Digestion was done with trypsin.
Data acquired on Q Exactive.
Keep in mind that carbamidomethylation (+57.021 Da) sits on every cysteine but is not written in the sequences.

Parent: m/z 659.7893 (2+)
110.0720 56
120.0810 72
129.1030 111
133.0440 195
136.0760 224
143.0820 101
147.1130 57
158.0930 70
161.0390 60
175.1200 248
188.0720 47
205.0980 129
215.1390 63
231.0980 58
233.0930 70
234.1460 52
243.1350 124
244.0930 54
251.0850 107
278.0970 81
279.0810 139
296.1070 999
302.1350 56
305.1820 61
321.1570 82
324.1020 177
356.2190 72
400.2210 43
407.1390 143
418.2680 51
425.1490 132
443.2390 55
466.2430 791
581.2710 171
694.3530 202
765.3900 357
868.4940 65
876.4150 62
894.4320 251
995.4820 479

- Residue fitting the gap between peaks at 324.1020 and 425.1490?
  Observed difference: 101.0470. Matching residue: threonine (T). Residue mass: 101.0477.

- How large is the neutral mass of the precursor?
  Neutral mass = 2 × (m/z − 1.00728) = 1317.564 Da.

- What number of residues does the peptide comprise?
  The peptide has 11 residues.

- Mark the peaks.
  {"a1": 133.0440, "immonium Y": 136.0760, "y1-NH3": 158.0930, "y1": 175.1200, "internal TE": 231.0980, "internal DGA": 244.0930, "a2": 296.1070, "internal TEA": 302.1350, "y2-NH3": 321.1570, "b2": 324.1020, "b3-H2O": 407.1390, "b3": 425.1490, "y4": 466.2430, "y5": 581.2710, "y6": 694.3530, "y7": 765.3900, "y8-H2O": 876.4150, "y8": 894.4320, "y9": 995.4820}

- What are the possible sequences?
  CYTEALDGAYR
Confidence: 99%